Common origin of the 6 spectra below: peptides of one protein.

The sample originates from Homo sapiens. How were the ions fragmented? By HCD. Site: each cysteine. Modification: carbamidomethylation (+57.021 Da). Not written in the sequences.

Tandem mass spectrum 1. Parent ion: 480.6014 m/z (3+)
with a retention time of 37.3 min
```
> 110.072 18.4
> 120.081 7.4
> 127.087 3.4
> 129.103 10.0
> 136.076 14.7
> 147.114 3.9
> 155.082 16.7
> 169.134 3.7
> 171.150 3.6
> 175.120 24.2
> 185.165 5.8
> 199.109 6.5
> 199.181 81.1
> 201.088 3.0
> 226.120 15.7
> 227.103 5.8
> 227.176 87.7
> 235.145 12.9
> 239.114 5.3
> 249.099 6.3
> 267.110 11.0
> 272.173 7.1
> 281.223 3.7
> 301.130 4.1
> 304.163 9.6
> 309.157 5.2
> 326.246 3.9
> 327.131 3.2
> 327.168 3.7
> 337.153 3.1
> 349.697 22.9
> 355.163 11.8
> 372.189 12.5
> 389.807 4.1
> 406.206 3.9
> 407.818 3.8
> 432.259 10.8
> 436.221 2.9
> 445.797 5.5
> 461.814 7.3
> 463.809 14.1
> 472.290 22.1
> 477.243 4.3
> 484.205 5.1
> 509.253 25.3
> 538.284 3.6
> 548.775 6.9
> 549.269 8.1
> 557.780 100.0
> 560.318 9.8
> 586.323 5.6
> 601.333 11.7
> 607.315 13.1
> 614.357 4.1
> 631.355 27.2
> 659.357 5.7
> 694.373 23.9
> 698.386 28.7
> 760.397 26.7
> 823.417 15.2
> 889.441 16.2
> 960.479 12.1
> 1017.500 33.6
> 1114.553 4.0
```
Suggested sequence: ILVPGAEEAQKER [very high]
Ion assignments:
175.120,y1
304.163,y2
432.259,y3
560.318,y4
631.355,y5
760.397,y6
889.441,y7
960.479,y8
1017.500,y9
509.253,y9++
1114.553,y10
557.780,y10++
607.315,y11++
227.176,b2
326.246,b3
372.189,y6-NH3++
436.221,y7-H2O++
548.775,y10-H2O++
549.269,y10-NH3++
199.181,a2
127.087,internal PG-CO
155.082,internal PG
201.088,internal AE
226.120,internal PGA
355.163,internal PGAE
484.205,internal PGAEE

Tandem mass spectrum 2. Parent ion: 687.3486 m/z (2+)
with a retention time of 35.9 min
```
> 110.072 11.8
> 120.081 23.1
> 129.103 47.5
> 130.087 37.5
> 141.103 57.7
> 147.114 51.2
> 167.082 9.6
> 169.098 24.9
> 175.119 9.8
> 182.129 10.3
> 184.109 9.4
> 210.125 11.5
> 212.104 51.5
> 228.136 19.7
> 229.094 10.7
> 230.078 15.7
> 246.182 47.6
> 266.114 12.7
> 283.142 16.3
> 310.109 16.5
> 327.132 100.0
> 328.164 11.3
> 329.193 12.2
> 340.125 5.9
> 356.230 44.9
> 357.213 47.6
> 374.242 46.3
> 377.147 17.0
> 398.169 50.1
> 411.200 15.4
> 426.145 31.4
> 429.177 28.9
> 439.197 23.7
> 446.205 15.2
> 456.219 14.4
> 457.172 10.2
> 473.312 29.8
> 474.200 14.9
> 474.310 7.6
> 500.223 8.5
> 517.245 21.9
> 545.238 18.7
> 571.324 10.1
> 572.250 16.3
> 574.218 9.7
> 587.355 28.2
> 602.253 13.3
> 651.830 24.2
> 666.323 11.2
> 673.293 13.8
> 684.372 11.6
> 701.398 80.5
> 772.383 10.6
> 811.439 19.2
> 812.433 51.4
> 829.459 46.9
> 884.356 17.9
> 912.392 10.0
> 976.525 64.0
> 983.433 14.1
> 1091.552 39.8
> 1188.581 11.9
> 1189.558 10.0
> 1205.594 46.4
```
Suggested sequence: APNDFQNNVQVK [very high]
Ion assignments:
147.114,y1
246.182,y2
374.242,y3
473.312,y4
587.355,y5
701.398,y6
829.459,y7
976.525,y8
1091.552,y9
1205.594,y10
651.830,y11++
169.098,b2
283.142,b3
398.169,b4
545.238,b5
673.293,b6
129.103,y1-H2O
130.087,y1-NH3
356.230,y3-H2O
357.213,y3-NH3
684.372,y6-NH3
812.433,y7-NH3
1188.581,y10-NH3
266.114,b3-NH3
884.356,b8-NH3
983.433,b9-NH3
141.103,a2
517.245,a5
184.109,internal PN-CO
212.104,internal PN
228.136,internal VQ
229.094,internal NN
230.078,internal ND
327.132,internal PND
328.164,internal NNV
377.147,internal NDF
456.219,internal QNNV
474.200,internal PNDF
120.081,immonium F

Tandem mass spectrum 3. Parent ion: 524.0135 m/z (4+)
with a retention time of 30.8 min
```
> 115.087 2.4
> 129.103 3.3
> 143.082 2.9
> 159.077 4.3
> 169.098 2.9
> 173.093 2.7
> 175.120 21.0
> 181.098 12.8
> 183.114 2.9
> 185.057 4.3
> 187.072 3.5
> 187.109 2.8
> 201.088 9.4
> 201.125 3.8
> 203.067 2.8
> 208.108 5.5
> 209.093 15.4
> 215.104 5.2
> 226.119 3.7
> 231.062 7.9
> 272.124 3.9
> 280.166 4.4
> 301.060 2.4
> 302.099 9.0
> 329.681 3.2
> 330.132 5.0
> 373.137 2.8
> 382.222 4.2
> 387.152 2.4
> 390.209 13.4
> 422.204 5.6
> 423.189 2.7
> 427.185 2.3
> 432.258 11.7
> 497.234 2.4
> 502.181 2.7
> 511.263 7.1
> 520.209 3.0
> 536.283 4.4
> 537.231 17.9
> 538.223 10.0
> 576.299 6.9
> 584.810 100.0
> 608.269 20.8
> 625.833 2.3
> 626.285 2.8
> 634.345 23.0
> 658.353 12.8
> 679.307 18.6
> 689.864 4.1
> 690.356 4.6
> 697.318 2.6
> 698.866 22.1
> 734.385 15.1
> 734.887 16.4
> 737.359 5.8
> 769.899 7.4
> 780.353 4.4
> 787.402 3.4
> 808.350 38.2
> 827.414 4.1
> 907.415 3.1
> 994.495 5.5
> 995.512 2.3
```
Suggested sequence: QPVDDAAEVPQREPEKER [very high]
Ion assignments:
175.120,y1
432.258,y3
658.353,y5
329.681,y5++
787.402,y6
536.283,y8++
584.810,y9++
390.209,y9+++
634.345,y10++
698.866,y11++
734.385,y12++
769.899,y13++
827.414,y14++
226.119,b2
626.285,b6
697.318,b7
576.299,y9-NH3++
625.833,y10-NH3++
689.864,y11-H2O++
690.356,y11-NH3++
208.108,b2-H2O
209.093,b2-NH3
422.204,b4-H2O
423.189,b4-NH3
537.231,b5-H2O
608.269,b6-H2O
679.307,b7-H2O
808.350,b8-H2O
907.415,b9-H2O
115.087,internal AA-CO
143.082,internal AA
159.077,internal DA-CO
173.093,internal AE-CO
187.072,internal DA
187.109,internal VD-CO
201.088,internal AE
203.067,internal DD-CO
215.104,internal VD
231.062,internal DD
272.124,internal AAE
302.099,internal DDA
330.132,internal VDD
373.137,internal DDAA
382.222,internal PQR
387.152,internal DAAE
427.185,internal PVDD
511.263,internal PQRE
737.359,internal PQREPE
734.887,y12++ 13C

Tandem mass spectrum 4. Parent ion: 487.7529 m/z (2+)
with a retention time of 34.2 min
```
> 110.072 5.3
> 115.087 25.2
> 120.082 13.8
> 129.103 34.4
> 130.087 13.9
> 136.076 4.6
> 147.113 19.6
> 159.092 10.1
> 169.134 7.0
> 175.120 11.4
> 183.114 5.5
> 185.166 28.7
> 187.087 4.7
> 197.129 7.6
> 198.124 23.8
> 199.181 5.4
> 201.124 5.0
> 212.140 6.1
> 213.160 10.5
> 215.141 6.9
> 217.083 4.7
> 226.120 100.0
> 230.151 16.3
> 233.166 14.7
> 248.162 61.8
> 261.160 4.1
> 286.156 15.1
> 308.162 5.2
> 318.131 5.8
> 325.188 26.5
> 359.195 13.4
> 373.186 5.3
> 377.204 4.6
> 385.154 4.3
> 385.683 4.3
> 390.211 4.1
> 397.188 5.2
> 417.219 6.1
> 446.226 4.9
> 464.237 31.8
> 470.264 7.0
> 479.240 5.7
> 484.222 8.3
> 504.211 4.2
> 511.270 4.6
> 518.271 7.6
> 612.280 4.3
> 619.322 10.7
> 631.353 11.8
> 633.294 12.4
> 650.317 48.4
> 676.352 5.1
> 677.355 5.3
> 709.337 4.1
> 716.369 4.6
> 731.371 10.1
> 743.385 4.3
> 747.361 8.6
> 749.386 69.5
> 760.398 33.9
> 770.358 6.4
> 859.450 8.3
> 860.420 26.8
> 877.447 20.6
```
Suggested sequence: PQVWSETK [very high]
Ion assignments:
147.113,y1
248.162,y2
377.204,y3
464.237,y4
650.317,y5
749.386,y6
877.447,y7
226.120,b2
325.188,b3
511.270,b4
129.103,y1-H2O
130.087,y1-NH3
230.151,y2-H2O
359.195,y3-H2O
446.226,y4-H2O
633.294,y5-NH3
731.371,y6-H2O
860.420,y7-NH3
308.162,b3-NH3
709.337,b6-H2O
198.124,a2
479.240,prec-NH3++
217.083,internal SE
286.156,internal VW
318.131,internal SET
373.186,internal VWS
504.211,internal WSET
159.092,immonium W

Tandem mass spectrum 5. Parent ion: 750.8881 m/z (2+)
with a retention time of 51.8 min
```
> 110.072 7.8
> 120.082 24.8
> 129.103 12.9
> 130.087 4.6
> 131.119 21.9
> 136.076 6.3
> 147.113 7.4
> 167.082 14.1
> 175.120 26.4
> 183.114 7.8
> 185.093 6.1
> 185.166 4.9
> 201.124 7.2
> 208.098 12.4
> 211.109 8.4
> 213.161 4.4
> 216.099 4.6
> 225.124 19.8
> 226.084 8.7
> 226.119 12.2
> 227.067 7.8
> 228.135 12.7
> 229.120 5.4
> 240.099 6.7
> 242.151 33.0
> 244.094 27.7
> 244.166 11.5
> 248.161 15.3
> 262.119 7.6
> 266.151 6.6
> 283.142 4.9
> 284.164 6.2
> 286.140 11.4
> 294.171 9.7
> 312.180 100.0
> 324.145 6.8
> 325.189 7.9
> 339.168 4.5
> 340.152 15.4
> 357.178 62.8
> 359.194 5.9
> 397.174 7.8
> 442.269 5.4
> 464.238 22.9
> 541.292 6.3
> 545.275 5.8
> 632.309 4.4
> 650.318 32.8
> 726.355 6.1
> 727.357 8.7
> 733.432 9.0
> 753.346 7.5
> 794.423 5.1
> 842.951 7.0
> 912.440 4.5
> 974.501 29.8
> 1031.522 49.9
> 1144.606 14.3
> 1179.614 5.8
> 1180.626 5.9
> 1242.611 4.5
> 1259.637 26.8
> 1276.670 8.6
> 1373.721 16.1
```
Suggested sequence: LQDLGPQVWSETK [very high]
Ion assignments:
147.113,y1
248.161,y2
464.238,y4
650.318,y5
974.501,y8
1031.522,y9
1144.606,y10
1259.637,y11
242.151,b2
357.178,b3
129.103,y1-H2O
130.087,y1-NH3
359.194,y3-H2O
632.309,y5-H2O
1242.611,y11-NH3
225.124,b2-NH3
339.168,b3-H2O
340.152,b3-NH3
283.142,internal GPQ
286.140,internal DLG
325.189,internal PQV

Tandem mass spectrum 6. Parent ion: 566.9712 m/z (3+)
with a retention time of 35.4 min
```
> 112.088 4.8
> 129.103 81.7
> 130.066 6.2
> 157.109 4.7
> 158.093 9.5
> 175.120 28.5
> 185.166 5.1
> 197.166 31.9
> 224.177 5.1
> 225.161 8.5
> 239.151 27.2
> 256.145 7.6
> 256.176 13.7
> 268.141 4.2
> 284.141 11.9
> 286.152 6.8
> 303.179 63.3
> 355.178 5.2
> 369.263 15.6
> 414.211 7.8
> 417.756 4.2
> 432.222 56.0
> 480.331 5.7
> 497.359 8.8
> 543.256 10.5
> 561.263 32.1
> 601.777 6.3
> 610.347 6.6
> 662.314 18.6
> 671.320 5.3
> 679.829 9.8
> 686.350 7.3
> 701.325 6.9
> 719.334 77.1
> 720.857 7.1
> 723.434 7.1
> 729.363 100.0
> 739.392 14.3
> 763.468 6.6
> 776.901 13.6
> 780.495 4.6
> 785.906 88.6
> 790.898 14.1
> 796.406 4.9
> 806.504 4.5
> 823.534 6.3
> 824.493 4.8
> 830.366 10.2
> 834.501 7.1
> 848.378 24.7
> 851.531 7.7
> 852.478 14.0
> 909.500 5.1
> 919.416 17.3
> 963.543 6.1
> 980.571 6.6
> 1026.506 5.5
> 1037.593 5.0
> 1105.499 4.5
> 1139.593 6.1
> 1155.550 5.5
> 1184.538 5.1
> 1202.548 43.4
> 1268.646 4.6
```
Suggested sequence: KIVRPWAEGTEEGAR [very high]
Ion assignments:
175.120,y1
303.179,y3
432.222,y4
561.263,y5
662.314,y6
719.334,y7
848.378,y8
919.416,y9
1105.499,y10
1202.548,y11
601.777,y11++
679.829,y12++
729.363,y13++
785.906,y14++
497.359,b4
780.495,b6
851.531,b7
980.571,b8
1037.593,b9
157.109,y1-H2O
158.093,y1-NH3
286.152,y3-NH3
414.211,y4-H2O
543.256,y5-H2O
701.325,y7-H2O
830.366,y8-H2O
1184.538,y11-H2O
671.320,y12-NH3++
720.857,y13-NH3++
776.901,y14-H2O++
224.177,b2-H2O
225.161,b2-NH3
480.331,b4-NH3
763.468,b6-NH3
834.501,b7-NH3
417.756,b7-NH3++
963.543,b8-NH3
823.534,a7
256.145,internal PW-CO
256.176,internal VR
284.141,internal PW
355.178,internal PWA
369.263,internal IVR
112.088,immonium R-NH3

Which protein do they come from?
Protein OS-9 (OS9, Q13438).

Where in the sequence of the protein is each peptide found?
LQDLGPQVWSETK (276-288), PQVWSETK (281-288), APNDFQNNVQVK (346-357), QPVDDAAEVPQREPEKER (387-404), KIVRPWAEGTEEGAR (594-608), ILVPGAEEAQKER (625-637).

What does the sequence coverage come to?
71 of 667 residues covered (11%).